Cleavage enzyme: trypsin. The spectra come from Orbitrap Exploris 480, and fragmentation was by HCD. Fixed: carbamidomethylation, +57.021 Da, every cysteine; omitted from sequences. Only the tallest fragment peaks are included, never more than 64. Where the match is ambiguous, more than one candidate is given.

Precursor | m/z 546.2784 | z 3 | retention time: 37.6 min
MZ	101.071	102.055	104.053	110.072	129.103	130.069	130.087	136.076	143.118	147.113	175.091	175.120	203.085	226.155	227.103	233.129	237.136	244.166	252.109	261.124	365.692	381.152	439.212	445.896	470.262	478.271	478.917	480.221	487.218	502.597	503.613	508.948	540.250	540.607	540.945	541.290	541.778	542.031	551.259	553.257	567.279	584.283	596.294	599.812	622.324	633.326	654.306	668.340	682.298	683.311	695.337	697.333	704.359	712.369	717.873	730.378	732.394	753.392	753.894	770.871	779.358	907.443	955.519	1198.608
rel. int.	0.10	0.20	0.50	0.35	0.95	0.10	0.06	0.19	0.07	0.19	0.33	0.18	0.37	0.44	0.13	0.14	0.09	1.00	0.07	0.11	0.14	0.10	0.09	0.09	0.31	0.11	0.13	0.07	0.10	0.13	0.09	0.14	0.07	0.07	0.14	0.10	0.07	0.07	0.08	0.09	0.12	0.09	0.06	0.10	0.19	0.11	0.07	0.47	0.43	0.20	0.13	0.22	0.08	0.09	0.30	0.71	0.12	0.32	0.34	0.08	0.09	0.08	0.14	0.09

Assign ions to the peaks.
147.113 (y1 +K), 244.166 (y2 +P), 470.262 (y4 +PE), 633.326 (y5 +Y), 730.378 (y6 +P), 365.692 (y6++), 955.519 (y8 +PK), 478.271 (y8++), 1198.608 (y10 +NE), 599.812 (y10++), 668.340 (y11++ +H), 445.896 (y11+++), 717.873 (y12++ +V), 478.917 (y12+++), 753.392 (y13++ +A), 502.597 (y13+++), 203.085 (b2 +MA), 439.212 (b4 +VH), 553.257 (b5 +N), 682.298 (b6 +E), 779.358 (b7 +P), 907.443 (b8 +K), 584.283 (b10++ +PY), 697.333 (b12++ +PE), 129.103 (y1-H2O), 130.087 (y1-NH3), 226.155 (y2-H2O), 712.369 (y6-H2O), 175.091 (a2), 654.306 (a6), 540.607 (precursor-NH3+++), 227.103 (EP internal), 233.129 (PY-CO internal), 237.136 (VH internal), 252.109 (HN internal), 261.124 (PY internal), 381.152 (HNE internal), 480.221 (VHNE internal), 487.218 (PYPE internal), 102.055 (imm. E), 104.053 (imm. M), 110.072 (imm. H), 136.076 (imm. Y), 753.894 (y13++ M+1)

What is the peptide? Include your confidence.
MAVHNEPKPYPEPK
Estimated confidence: confident